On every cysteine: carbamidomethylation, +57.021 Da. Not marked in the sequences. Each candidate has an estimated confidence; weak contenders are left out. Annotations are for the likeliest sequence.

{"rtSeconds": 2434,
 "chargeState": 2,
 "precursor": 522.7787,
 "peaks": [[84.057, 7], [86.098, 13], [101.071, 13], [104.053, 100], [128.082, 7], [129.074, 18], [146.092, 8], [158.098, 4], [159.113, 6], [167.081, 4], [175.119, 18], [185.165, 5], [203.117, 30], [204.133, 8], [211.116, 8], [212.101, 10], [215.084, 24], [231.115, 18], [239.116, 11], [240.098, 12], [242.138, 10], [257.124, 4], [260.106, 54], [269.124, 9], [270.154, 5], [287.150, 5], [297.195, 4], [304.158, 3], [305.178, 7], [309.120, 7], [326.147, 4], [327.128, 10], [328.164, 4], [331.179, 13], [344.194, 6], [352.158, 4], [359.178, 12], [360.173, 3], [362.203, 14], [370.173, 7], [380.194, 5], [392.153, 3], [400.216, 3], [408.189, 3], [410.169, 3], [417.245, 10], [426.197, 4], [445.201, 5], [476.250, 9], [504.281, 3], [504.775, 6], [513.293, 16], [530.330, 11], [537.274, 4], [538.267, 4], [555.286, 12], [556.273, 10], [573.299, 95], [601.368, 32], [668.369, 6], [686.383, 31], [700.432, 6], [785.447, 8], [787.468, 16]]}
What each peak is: 204.133 -> y2 +GK; 305.178 -> y3 +T; 362.203 -> y4 +G; 476.250 -> y5 +N; 573.299 -> y6 +P; 287.150 -> y6²⁺; 686.383 -> y7 +L; 785.447 -> y8 +V; 260.106 -> b3 +GAM; 359.178 -> b4 +V; 344.194 -> y4-H2O; 555.286 -> y6-H2O; 556.273 -> y6-NH3; 668.369 -> y7-H2O; 101.071 -> a2; 331.179 -> a4; 212.101 -> int. PN; 231.115 -> int. MV; 269.124 -> int. PNG; 370.173 -> int. PNGT; 86.098 -> imm(L/I); 104.053 -> imm(M)
Candidate sequences:
* GAMVLPNGTGK	near certain
Formula: C44H77N13O14S
Monoisotopic mass: 1043.5434 Da
Error: -0.5 ppm
Probable second peptide in the scan: QQSVAIIER [z=2] - 175.119 -> y1; 257.124 -> b2; 417.245 -> y3; 530.330 -> y4; 601.368 -> y5; 700.432 -> y6; 787.468 -> y7

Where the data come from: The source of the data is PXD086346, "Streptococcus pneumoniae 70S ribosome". The sample material stems from Streptococcus pneumoniae TIGR4. Conditions of this sample: strain: TIGR4; material: purified 70S ribosome; genotype: wild type; extract: in-gel trypsin digest, three gel slices. The peptides result from digestion with trypsin. The mass spectrometer was Q Exactive HF.